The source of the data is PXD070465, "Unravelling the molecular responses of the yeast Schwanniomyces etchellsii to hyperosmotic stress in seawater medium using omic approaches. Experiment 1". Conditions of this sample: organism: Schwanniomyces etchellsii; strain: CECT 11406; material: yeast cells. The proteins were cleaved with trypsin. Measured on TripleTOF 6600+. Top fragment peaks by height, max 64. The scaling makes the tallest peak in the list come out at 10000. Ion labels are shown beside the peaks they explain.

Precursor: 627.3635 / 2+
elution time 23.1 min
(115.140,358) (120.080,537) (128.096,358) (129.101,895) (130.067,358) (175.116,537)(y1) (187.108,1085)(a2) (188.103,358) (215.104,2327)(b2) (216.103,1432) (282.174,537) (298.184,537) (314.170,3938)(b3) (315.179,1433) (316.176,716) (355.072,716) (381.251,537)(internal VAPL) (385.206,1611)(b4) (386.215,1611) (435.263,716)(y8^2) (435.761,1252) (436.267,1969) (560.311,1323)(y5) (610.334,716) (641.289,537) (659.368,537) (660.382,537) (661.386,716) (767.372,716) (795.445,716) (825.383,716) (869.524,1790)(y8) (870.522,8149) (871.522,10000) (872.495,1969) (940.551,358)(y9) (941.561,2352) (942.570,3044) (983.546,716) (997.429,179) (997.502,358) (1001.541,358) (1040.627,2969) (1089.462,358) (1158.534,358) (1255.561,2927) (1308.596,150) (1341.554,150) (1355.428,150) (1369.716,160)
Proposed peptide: DVVAPLVNVATR
Estimated confidence: strong
Calculated mass: 1252.7139 Da
Explained intensity: 21%
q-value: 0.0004
Neutral mass: 1252.712 Da
Order not shown by the fragments: D1-V2, P5-V7, N8-T11